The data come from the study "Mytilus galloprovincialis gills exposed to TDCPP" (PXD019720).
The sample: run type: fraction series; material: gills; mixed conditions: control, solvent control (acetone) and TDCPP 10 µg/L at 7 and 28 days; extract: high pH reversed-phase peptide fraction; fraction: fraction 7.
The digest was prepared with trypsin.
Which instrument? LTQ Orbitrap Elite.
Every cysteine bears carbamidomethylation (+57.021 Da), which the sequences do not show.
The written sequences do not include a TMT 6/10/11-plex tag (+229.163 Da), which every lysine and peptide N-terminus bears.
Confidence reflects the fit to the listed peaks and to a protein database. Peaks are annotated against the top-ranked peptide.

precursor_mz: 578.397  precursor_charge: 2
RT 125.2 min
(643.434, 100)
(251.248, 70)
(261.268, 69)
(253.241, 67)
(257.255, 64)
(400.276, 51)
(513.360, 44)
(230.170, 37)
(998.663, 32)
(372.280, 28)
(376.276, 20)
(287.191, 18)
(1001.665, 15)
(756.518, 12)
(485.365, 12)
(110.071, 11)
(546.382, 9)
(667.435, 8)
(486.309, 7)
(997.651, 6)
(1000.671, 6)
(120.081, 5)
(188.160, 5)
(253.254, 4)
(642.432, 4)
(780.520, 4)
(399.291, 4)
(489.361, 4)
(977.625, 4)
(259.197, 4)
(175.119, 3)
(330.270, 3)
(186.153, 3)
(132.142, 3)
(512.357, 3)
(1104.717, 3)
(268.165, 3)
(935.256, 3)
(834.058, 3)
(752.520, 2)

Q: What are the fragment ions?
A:
230.170 intact tag
259.197 a(1)
268.165 internal-IPG
287.191 b(1)
372.280 a(2)
376.276 y(1)
400.276 b(2)
485.365 a(3)
489.361 y(2)
513.360 b(3)
546.382 y(3)
643.434 y(4)
667.435 b(5)
752.520 a(6)
756.518 y(5)
780.520 b(6)

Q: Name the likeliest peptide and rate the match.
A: GIIPGIK
Confidence: confident, 98%
Alternatives: none

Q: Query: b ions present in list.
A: b1, b2, b3, b5 and b6.